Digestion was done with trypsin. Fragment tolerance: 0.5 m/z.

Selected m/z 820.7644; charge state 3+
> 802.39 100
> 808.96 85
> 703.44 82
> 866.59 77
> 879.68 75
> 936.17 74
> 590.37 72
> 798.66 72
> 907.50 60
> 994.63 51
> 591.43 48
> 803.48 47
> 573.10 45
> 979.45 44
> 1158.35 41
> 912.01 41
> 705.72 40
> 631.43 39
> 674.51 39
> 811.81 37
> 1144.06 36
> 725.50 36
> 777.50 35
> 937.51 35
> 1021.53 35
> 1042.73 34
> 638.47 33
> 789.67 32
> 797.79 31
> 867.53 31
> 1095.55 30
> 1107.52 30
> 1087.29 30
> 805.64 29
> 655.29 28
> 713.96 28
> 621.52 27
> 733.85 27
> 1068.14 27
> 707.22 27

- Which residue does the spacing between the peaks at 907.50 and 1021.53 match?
  Observed 114.03, residue mass 114.04, matched to asparagine (N).

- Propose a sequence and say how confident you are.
  KFEILYINESQTGAYISNTLR
Confidence: 99%

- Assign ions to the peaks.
  590.37 = y5, 703.44 = y6, 866.59 = y7, 937.51 = y8, 994.63 = y9, 1095.55 = y10, 777.50 = y14(2+), 631.43 = b5, 907.50 = b7, 1021.53 = b8, 733.85 = b12(2+), 797.79 = b14(2+), 879.68 = b15(2+), 936.17 = b16(2+), 979.45 = b17(2+), 1087.29 = b19(2+), 867.53 = y7 13C

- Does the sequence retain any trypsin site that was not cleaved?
  1, after K1.

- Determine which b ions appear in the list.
  b5, b7, b8, b12, b14, b15, b16, b17 and b19.

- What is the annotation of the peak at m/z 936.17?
  The ion observed at m/z 936.17 is b16(2+). It represents the first 16 residues (KFEILYINESQTGAYI), charge 2+.